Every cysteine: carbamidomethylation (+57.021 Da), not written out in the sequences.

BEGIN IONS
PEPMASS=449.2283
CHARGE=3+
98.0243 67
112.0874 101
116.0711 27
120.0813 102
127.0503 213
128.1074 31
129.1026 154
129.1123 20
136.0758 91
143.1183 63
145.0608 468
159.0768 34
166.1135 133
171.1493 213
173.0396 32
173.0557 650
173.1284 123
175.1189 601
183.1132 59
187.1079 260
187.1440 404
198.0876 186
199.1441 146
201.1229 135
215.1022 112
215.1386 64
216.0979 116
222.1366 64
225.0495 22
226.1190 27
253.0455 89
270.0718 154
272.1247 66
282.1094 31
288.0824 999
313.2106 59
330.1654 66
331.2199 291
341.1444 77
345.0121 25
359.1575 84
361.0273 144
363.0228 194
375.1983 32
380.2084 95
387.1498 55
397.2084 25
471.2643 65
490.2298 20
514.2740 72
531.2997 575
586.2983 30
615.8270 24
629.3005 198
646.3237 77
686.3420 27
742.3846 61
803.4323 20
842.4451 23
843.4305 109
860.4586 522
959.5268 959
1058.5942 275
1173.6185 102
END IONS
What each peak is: y1 = 175.1189, y2 = 331.2199, y2++ = 166.1135, y4 = 531.2997, y5 = 646.3237, y6++ = 380.2084, y7 = 860.4586, y8 = 959.5268, y9 = 1058.5942, y10 = 1173.6185, y11++ = 615.8270, b2 = 173.0557, b3 = 288.0824, b4 = 387.1498, y2-H2O = 313.2106, y4-NH3 = 514.2740, y5-NH3 = 629.3005, y6-NH3 = 742.3846, y7-H2O = 842.4451, y7-NH3 = 843.4305, y8-H2O++ = 471.2643, b3-H2O = 270.0718, a2 = 145.0608, a4 = 359.1575, int VV-CO = 171.1493, int VT-CO = 173.1284, int VT-H2O = 183.1132, int DV-CO = 187.1079, int TI-CO = 187.1440, int VV = 199.1441, int VT = 201.1229, int DV = 215.1022, int TI = 215.1386, int GDV = 272.1247, int TID = 330.1654, Imm-R-NH3 = 112.0874, Imm-R = 129.1123
Shortlist:
1. DGDVVTIDAERR	0.99
Modified residues: none | Formula: C54H92N18O22 | Calculated monoisotopic mass: 1344.6634 Da | Cleavages seen: 10 of 11 | Observed mass: 1344.663 Da | Residues whose order the peaks leave open: A9-E10

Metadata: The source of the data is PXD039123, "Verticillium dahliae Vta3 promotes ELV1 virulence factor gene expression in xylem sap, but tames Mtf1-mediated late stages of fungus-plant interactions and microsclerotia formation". Derived from Verticillium dahliae JR2. Experimental condition: strain: JR2; material: mycelium; medium: potato dextrose medium; time: 5 days growth; extract: GFP-Trap pull-down eluate. enzyme=trypsin. Instrument: Q Exactive HF. These are deconvoluted peaks, so an ion of higher charge, the precursor included, can appear at its 1+ m/z.